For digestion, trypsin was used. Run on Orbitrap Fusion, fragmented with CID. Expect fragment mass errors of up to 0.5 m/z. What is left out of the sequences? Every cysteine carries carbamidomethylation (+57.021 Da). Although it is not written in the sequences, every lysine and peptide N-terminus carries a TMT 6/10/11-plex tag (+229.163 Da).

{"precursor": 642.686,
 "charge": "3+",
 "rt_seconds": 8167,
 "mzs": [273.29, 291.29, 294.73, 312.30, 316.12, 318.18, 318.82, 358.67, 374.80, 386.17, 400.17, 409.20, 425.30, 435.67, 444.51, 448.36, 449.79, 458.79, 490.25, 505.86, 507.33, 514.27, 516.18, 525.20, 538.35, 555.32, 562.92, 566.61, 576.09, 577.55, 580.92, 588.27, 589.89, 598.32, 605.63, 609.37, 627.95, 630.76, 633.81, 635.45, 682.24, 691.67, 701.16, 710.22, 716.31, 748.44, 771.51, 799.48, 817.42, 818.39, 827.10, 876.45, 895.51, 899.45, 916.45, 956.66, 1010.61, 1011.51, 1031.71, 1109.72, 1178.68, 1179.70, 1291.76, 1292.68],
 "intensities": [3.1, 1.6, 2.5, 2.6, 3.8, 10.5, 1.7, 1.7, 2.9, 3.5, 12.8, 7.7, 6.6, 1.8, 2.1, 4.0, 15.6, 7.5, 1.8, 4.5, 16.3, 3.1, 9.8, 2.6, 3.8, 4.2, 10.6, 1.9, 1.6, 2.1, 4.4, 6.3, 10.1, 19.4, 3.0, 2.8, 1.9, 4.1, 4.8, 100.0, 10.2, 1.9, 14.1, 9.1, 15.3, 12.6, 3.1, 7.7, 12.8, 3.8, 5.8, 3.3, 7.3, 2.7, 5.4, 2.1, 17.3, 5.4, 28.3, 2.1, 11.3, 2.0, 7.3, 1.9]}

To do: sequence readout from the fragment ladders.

The precursor m/z of 642.686 at charge 3+ translates to a neutral mass of 1925.036 Da.

From the C-terminus, the y series, with water plus one proton (19.018) as its origin:
y2 312.30: +293.28 = a gap that fits H + R (order open)
y3 425.30: +113.00 = L/I
y4 538.35: +113.05 = L/I
y5 635.45: +97.10 = P
y6 748.44: +112.99 = L/I
y7 895.51: +147.07 = F
y8 1010.61: +115.10 = D
y9 1109.72: +99.11 = V
Step from the last y ion to MH+: 816.32 = a stretch that the mass alone does not identify

b series | from N-terminus | start H+ (1.007):
b? 588.27: +587.26 = a stretch that the mass alone does not identify
b? 716.31: +128.04 = Q
b? 817.42: +101.11 = T
b? 916.45: +99.03 = V
b? 1031.71: +115.26 = D
b? 1178.68: +146.97 = F
b? 1291.76: +113.08 = L/I

Sequence with mass gaps: {587.26}QTVDFLPLL{293.28}. Any L could be I.

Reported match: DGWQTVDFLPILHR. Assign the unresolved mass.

- (+229.16)-DGW: calculated 587.291, observed 587.26
- HR: calculated 293.160, observed 293.28
Calculated mass 1925.036 Da; observed 1925.036 Da.

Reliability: 0.99
Ions assigned: 312.30 y2+; 425.30 y3+; 538.35 y4+; 635.45 y5+; 318.18 y5++; 748.44 y6+; 374.80 y6++; 895.51 y7+; 448.36 y7++; 1010.61 y8+; 505.86 y8++; 1109.72 y9+; 555.32 y9++; 588.27 b3+; 716.31 b4+; 817.42 b5+; 916.45 b6+; 1031.71 b7+; 516.18 b7++; 1178.68 b8+; 589.89 b8++; 1291.76 b9+; 876.45 b13++; 899.45 b6-NH3+; 507.33 b7-H2O++; 580.92 b8-H2O++; 818.39 b5+ isotope; 1011.51 y8+ isotope; 1179.70 b8+ isotope; 1292.68 b9+ isotope